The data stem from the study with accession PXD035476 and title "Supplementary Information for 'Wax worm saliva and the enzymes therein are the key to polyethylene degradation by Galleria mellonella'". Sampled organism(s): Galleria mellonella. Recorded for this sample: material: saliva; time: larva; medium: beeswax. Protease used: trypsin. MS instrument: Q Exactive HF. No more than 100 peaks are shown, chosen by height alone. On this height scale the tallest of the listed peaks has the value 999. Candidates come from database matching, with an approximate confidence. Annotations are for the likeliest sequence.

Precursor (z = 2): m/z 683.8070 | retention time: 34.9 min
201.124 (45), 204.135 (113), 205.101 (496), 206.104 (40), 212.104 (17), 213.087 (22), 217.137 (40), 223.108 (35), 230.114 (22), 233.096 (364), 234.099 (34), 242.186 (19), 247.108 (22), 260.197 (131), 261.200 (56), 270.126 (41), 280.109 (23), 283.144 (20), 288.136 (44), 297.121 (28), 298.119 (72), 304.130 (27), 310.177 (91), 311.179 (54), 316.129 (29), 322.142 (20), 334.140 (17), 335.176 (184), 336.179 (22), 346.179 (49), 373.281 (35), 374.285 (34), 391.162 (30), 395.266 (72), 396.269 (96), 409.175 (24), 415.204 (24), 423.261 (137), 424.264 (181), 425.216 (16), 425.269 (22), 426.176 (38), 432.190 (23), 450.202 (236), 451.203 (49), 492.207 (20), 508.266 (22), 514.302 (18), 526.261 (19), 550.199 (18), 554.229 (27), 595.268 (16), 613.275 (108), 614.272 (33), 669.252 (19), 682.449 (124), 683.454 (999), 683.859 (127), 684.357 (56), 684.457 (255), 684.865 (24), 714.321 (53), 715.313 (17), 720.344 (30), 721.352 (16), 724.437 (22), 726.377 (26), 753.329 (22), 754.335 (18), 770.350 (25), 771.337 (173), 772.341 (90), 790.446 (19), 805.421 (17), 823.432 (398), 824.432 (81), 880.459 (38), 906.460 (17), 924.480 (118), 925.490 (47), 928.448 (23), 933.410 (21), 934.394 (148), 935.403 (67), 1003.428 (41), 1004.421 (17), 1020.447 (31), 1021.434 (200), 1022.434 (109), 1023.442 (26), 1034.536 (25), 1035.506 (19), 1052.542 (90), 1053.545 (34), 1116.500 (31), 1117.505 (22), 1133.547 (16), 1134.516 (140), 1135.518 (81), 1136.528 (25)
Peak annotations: 204.135 = y(2) +GK; 335.176 = y(3) +M; 450.202 = y(4) +N[Deamidated]; 714.321 = y(6) +TY; 771.337 = y(7) +G; 934.394 = y(8) +Y; 1021.434 = y(9) +S; 1134.516 = y(10) +L; 233.096 = b(2) +TM; 346.179 = b(3) +L; 432.190 = y(4)-18; 753.329 = y(7)-18; 1003.428 = y(9)-18; 1116.500 = y(10)-18; 415.204 = b(4)-18; 205.101 = a(2); 201.124 = int LS; 304.130 = int YGT-18; 322.142 = int YGT; 409.175 = int SYGT; 206.104 = a(2) M+1; 234.099 = b(2) M+1; 336.179 = y(3) M+1; 451.203 = y(4) M+1; 754.335 = y(7)-18 M+1; 772.341 = y(7) M+1; 935.403 = y(8) M+1; 1022.434 = y(9) M+1; 1023.442 = y(9) M+2; 1117.505 = y(10)-18 M+1; 1135.518 = y(10) M+1; 1136.528 = y(10) M+2
Match: TMLSYGTYN[Deamidated]MGK
Probability: 0.99
Alternatives: none
Modifications: deamidation on N9
Chemical formula: C59H91N13O20S2
Error: +3.6 ppm
Matched intensity: 40%
Cleavages seen: 8 of 11
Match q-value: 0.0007
Measured neutral mass: 1365.599 Da